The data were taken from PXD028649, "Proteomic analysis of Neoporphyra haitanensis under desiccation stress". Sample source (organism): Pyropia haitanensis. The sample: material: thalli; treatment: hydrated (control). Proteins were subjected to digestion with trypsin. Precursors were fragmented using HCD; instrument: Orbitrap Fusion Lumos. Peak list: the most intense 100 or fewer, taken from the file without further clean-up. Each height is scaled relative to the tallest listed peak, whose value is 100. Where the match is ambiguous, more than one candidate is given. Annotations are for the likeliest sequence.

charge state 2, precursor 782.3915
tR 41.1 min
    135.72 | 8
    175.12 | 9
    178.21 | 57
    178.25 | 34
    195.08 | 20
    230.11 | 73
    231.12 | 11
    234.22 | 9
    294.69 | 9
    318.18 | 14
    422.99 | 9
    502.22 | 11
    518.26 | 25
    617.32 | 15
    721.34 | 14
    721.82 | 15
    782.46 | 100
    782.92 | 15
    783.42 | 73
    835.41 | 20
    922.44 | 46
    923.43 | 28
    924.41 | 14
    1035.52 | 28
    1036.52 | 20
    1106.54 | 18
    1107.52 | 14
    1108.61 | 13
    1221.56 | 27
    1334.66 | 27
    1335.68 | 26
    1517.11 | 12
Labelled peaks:
- y3, 318.18
- y5, 518.26
- y6, 617.32
- y8, 835.41
- y9, 922.44
- y10, 1035.52
- y11, 1106.54
- y12, 1221.56
- y13, 1334.66
- b2, 230.11
- b2 isotope, 231.12
- y9 isotope, 923.43
- y10 isotope, 1036.52
Possible sequences:
- TQLDALSSMVAEGNK 0.99
Mods: none; Precursor mass error: +4.7 ppm; Share of listed intensity explained: 43%; Observed mass: 1562.768 Da; Cleavage: one end was not made by the enzyme; Residues whose order the peaks leave open: T1-Q2, S8-M9, A11-E12, G13-K15